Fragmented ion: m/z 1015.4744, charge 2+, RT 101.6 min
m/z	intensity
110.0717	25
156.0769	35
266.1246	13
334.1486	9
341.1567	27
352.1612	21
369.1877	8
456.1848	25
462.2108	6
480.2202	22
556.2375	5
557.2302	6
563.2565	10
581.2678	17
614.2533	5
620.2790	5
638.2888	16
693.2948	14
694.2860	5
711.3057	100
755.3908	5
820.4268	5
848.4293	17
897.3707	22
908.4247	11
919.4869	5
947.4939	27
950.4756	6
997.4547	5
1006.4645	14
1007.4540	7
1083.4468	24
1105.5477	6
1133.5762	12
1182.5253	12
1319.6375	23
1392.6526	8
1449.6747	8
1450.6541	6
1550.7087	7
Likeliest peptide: VDHQTGPIVWGEPGTN(deam)GQH
Confidence: very strong, 99%
Also possible: none close
Calculated mass: 2028.9290 Da
Intensity explained: 91%
Protein: Glucose-6-phosphate isomerase (GPI, P06744)
Protein positions: 371-389
Residues whose order the peaks leave open: V1-D2, P7-I8, G11-E12, G17-Q18
Fragment annotation: y(7) at 711.31 | y(1) at 156.08 | y(3) at 341.16 | b(9) at 947.49 | imm. H at 110.07 | y(4) at 456.18 | y(10) at 1083.45 | b(12) at 1319.64 | b(4) at 480.22 | y(9) at 897.37 | b(3) at 352.16 | b(8) at 848.43 | b(5) at 581.27 | b(6) at 638.29 | y(7)-H2O at 693.29 | parent-H2O²⁺ at 1006.46 | y(2)-H2O at 266.12 | b(10) at 1133.58 | y(11) at 1182.53 | y(17)²⁺ at 908.42 | b(5)-H2O at 563.26 | b(3)-H2O at 334.15 | y(14) at 1449.67 | y(13) at 1392.65 | y(5) at 557.23 | b(4)-H2O at 462.21 | b(6)-H2O at 620.28 | y(7)-NH3 at 694.29 | a(8) at 820.43 | y(6) at 614.25 | int. PGTN(deam)GQ at 556.24

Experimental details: Source species: Homo sapiens. Experimental condition: material: formalin-fixed paraffin-embedded tumor tissue; clinical group: diffuse large B-cell lymphoma; mixed: patient tumor and super-SILAC cell line standard; extract: tryptic peptides, strong anion exchange fractionation. Fragmentation method: HCD.